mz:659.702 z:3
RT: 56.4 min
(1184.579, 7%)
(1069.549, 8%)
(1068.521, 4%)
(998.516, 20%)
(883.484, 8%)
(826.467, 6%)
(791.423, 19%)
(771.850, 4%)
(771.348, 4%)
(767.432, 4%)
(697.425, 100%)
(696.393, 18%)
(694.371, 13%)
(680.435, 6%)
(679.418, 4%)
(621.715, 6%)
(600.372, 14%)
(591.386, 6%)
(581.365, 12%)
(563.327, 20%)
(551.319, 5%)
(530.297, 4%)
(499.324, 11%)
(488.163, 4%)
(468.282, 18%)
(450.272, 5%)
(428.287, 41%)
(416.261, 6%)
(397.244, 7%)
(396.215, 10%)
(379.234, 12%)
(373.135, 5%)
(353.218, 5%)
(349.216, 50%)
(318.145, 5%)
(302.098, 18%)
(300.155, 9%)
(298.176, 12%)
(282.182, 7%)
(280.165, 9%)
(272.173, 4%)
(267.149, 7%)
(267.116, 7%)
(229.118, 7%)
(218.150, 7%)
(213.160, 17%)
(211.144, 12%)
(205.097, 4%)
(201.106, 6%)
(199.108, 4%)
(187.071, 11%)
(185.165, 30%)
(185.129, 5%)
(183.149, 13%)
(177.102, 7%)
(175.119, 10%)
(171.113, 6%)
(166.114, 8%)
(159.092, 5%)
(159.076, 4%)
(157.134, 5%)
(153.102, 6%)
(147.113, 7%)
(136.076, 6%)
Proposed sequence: VLPLSVALDAN(+0.98)GEPTAPLAK (98%)
Bonds covered: 13 of 19
From protein: Glycine--tRNA ligase beta subunit (glyS, Q0KEA0)
Organism: Cupriavidus necator
Neutral mass: 1976.084 Da
Fragment matches:
(1184.579, 7%) <y12>
(1069.549, 8%) <y11>
(1068.521, 4%) <?>
(998.516, 20%) <y10>
(883.484, 8%) <y9>
(826.467, 6%) <y8>
(791.423, 19%) <?>
(771.850, 4%) <?>
(771.348, 4%) <?>
(767.432, 4%) <?>
(697.425, 100%) <y7>
(696.393, 18%) <?>
(694.371, 13%) <?>
(680.435, 6%) <b7>
(679.418, 4%) <y7-H2O>
(621.715, 6%) <?>
(600.372, 14%) <y6>
(591.386, 6%) <b6-H2O>
(581.365, 12%) <internal PLSVAL>
(563.327, 20%) <?>
(551.319, 5%) <internal PTAPLA>
(530.297, 4%) <?>
(499.324, 11%) <y5>
(488.163, 4%) <?>
(468.282, 18%) <internal PLSVA>
(450.272, 5%) <?>
(428.287, 41%) <y4>
(416.261, 6%) <?>
(397.244, 7%) <internal PLSV>
(396.215, 10%) <?>
(379.234, 12%) <?>
(373.135, 5%) <internal AN(+0.98)GE>
(353.218, 5%) <internal APLA>
(349.216, 50%) <y7++>
(318.145, 5%) <?>
(302.098, 18%) <internal DAN(+0.98)>
(300.155, 9%) <internal ALD>
(298.176, 12%) <internal PLS>
(282.182, 7%) <internal APL>
(280.165, 9%) <internal PLS-H2O>
(272.173, 4%) <?>
(267.149, 7%) <?>
(267.116, 7%) <?>
(229.118, 7%) <internal LD>
(218.150, 7%) <y2>
(213.160, 17%) <b2>
(211.144, 12%) <internal LP>
(205.097, 4%) <?>
(201.106, 6%) <?>
(199.108, 4%) <internal PT>
(187.071, 11%) <internal DA>
(185.165, 30%) <a2>
(185.129, 5%) <internal AL>
(183.149, 13%) <internal LP-CO>
(177.102, 7%) <?>
(175.119, 10%) <?>
(171.113, 6%) <internal VA>
(166.114, 8%) <?>
(159.092, 5%) <?>
(159.076, 4%) <internal DA-CO>
(157.134, 5%) <internal AL-CO>
(153.102, 6%) <?>
(147.113, 7%) <y1>
(136.076, 6%) <?>

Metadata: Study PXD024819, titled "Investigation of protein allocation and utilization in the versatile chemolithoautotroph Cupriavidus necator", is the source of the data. Source organism: Cupriavidus necator H16. Experimental condition: strain: H16 (DSM 428); genome: GCA_000009285.2; material: whole cells; setting: chemostat steady state; medium: minimal medium, ammonium limitation (fructose carbon source); dilution rate: 0.20 per hour. Enzyme used for proteolysis: trypsin. Fragment spectra were generated by HCD and measured on Q Exactive HF.